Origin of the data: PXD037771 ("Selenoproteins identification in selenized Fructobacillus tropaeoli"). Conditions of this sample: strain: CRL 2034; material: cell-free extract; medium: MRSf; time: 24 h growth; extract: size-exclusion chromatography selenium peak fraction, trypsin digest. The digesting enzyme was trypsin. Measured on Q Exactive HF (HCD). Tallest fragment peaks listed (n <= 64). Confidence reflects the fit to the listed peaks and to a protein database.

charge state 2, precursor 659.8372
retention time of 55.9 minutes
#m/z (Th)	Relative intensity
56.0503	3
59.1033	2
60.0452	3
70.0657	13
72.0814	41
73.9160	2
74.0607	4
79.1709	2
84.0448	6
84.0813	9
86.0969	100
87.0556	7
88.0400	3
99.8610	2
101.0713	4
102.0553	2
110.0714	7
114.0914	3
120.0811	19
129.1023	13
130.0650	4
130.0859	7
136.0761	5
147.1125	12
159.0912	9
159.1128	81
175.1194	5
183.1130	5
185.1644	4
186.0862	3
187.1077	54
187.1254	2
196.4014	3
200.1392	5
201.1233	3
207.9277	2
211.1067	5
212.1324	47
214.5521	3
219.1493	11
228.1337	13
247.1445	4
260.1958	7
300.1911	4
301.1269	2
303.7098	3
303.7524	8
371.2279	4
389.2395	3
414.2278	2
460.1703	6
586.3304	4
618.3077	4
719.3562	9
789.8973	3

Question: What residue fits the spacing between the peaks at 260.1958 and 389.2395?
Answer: With a residue mass of 129.0426, glutamate (E) matches the gap of 129.0437.

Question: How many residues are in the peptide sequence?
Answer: 11 residues long.

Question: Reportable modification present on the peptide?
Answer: None.

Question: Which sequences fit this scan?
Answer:
1. SVLNWTNDEIK | 99%

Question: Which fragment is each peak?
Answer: 60.0452 -> a1, 72.0814 -> imm. V, 74.0607 -> imm. T, 84.0448 -> imm. E-H2O, 84.0813 -> imm. K-NH3, 86.0969 -> imm. L/I, 87.0556 -> imm. N, 88.0400 -> imm. D, 102.0553 -> imm. E, 129.1023 -> y1-H2O, 130.0859 -> y1-NH3, 147.1125 -> y1, 159.0912 -> imm. W, 159.1128 -> a2, 187.1077 -> b2, 200.1392 -> internal LN-CO, 228.1337 -> internal LN, 260.1958 -> y2, 300.1911 -> b3, 301.1269 -> internal NW, 371.2279 -> y3-H2O, 389.2395 -> y3, 618.3077 -> y5, 719.3562 -> y6

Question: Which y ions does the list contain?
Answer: y1, y2, y3, y5 and y6.

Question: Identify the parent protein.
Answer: Periplasmic component/domain (HisJ) (R53137_KAKDMLNK_01014, A0ABM9MWG8), residues 236 to 246; number of other genes with the same peptide: 1.

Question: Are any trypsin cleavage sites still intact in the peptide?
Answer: None.